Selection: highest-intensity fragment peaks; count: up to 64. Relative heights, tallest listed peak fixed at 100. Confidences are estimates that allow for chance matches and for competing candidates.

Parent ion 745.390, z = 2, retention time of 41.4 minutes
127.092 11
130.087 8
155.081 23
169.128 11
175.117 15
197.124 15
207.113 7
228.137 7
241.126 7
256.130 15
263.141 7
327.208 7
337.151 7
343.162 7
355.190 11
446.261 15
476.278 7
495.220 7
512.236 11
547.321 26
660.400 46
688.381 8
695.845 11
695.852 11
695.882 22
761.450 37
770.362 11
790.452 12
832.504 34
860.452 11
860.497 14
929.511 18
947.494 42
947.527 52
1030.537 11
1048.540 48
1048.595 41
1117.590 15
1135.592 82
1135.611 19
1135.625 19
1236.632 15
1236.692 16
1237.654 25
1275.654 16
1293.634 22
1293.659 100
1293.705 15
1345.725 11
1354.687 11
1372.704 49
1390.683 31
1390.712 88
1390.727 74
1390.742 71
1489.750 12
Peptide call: VPGTSTS[+27.9949]ATLTGLTR
Confidence: 0.85
Other contenders: none in contention
PTMs: formylation on S7
Formula: C62H108N18O24
Calculated mass: 1488.7784 Da
Share of listed intensity explained: 49%
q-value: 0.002
Peak identities:
- y13, 1293.66
- y14, 1390.71
- y11, 1135.59
- y9, 947.53
- y14-H2O, 1372.70
- y6, 660.40
- y7, 761.45
- y8, 832.50
- y5, 547.32
- internal PG, 155.08
- y9-H2O, 929.51
- y13-H2O, 1275.65
- y12, 1236.63
- y1, 175.12
- y11-H2O, 1117.59
- internal PGT, 256.13
- y10-H2O, 1030.54
- y14^2+, 695.85
- internal PGTS, 343.16

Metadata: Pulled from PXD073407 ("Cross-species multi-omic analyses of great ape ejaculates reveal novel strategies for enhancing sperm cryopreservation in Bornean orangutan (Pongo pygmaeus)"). The study's record names Pan troglodytes and Pongo pygmaeus. The sample was digested using trypsin. Instrument: Orbitrap Fusion.